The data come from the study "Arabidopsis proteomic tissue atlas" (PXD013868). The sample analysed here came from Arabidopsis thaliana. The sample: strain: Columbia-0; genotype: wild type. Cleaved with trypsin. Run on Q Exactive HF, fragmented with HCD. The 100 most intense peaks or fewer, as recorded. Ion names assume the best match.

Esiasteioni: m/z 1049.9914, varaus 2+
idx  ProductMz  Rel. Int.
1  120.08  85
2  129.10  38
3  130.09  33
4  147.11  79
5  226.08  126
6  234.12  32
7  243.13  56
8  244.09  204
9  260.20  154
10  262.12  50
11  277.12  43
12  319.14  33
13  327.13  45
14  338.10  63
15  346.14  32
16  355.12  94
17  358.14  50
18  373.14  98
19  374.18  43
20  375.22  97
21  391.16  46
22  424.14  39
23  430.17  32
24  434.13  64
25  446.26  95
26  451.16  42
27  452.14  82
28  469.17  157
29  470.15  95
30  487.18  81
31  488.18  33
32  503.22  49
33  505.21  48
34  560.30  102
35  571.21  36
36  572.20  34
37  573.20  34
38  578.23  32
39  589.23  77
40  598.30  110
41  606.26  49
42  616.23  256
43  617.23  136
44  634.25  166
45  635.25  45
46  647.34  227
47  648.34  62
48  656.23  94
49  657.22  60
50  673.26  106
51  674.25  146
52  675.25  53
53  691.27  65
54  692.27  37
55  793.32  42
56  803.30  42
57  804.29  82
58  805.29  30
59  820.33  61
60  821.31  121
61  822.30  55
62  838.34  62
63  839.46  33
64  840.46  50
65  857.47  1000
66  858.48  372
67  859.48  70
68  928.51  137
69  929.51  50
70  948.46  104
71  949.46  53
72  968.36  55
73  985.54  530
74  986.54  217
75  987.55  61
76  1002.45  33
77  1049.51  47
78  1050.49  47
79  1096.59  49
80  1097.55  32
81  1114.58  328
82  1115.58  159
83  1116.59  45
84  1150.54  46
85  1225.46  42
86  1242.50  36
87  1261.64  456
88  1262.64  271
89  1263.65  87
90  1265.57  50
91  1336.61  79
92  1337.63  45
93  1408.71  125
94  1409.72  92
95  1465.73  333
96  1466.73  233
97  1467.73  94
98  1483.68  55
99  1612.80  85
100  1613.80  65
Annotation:
m/z 120.08: imm. F
m/z 129.10: y1-H2O
m/z 130.09: y1-NH3
m/z 147.11: y1
m/z 226.08: b2-H2O
m/z 234.12: int NF-CO
m/z 244.09: b2
m/z 260.20: y2
m/z 262.12: int NF
m/z 277.12: int FE
m/z 319.14: int NFG
m/z 355.12: b3-H2O
m/z 358.14: int NEN
m/z 373.14: b3
m/z 375.22: y3
m/z 391.16: int ENF
m/z 446.26: y4
m/z 469.17: b4-H2O
m/z 470.15: b4-NH3
m/z 487.18: b4
m/z 488.18: b4 13C
m/z 505.21: int NENF
m/z 560.30: y5
m/z 606.26: a5
m/z 616.23: b5-H2O
m/z 617.23: b5-NH3
m/z 634.25: b5
m/z 635.25: b5 13C
m/z 647.34: y6
m/z 648.34: y6 13C
m/z 673.26: b6-H2O
m/z 674.25: b6-NH3
m/z 675.25: b6-NH3 13C
m/z 691.27: b6
m/z 820.33: b7-H2O
m/z 821.31: b7-NH3
m/z 838.34: b7
m/z 839.46: y8-H2O
m/z 857.47: y8
m/z 858.48: y8 13C
m/z 859.48: y8 13C2
m/z 928.51: y9
m/z 929.51: y9 13C
m/z 985.54: y10
m/z 986.54: y10 13C
m/z 987.55: y10 13C2
m/z 1097.55: y11-NH3
m/z 1114.58: y11
m/z 1115.58: y11 13C
m/z 1116.59: y11 13C2
m/z 1242.50: b11
m/z 1261.64: y12
m/z 1262.64: y12 13C
m/z 1263.65: y12 13C2
m/z 1408.71: y13
m/z 1409.72: y13 13C
m/z 1465.73: y14
m/z 1466.73: y14 13C
m/z 1467.73: y14 13C2
m/z 1612.80: y15
m/z 1613.80: y15 13C
Candidate sequences: {"ENENFGFFEGAPLSNADLK": 0.99}
Modifications: none | Formula: C94H135N23O32 | Calculated monoisotopic mass: 2097.9643 Da | Intensity explained: 80% | Backbone bonds with an ion: 16 of 18 | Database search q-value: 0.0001 | Measured neutral mass: 2097.968 Da | Residues the ladder does not order: E1-N2, P12-L13
Likely co-fragmented peptide: IEMELFADTTPNTAENFR (2+), giving b2 243.13, b4 503.22, y8 948.46, y10 1150.54, y11 1265.57, y12 1336.61, y13 1483.68